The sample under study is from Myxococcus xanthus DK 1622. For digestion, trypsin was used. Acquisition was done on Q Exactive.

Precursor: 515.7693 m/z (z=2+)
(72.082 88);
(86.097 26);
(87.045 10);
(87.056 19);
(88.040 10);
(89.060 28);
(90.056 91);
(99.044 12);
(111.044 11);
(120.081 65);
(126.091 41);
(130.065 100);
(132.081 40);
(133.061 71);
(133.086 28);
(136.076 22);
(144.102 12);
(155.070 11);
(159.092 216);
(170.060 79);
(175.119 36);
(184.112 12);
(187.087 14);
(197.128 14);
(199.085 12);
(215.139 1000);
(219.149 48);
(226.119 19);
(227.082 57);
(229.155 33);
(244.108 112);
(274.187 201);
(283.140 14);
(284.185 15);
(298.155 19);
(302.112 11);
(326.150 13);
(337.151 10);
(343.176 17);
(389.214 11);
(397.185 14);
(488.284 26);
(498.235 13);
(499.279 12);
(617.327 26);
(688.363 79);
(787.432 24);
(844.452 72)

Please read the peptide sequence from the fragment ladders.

A neutral mass of 1029.524 Da follows from the precursor at m/z 515.7693 with charge 2+.

y series | from C-terminus | start H2O + H+ (19.018):
y1 175.119: +156.101 = R
y2 274.187: +99.068 = V
y3 389.214: +115.027 = D
y4 488.284: +99.070 = V
y5 617.327: +129.043 = E
y6 688.363: +71.036 = A
y7 787.432: +99.069 = V
y8 844.452: +57.020 = G
Last y ion to whole peptide (MH+): 186.08 = W

b-ion ladder, read starting at the N-terminus, from a single proton (1.007):
b2 244.108: +243.101 = a gap consistent with D + Q, or E + N, or G + W
b3 343.176: +99.068 = V

The match is the peptide WGVAEVDVR. Its calculated mass is 1029.524 Da.

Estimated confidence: very high, 99%
Fragment matches: {"V immonium": 72.082, "D immonium": 88.040, "W immonium": 159.092, "y1": 175.119, "b2": 244.108, "y2": 274.187, "b3": 343.176, "y3": 389.214, "y4": 488.284, "y5": 617.327, "y6": 688.363, "y7": 787.432, "y8": 844.452}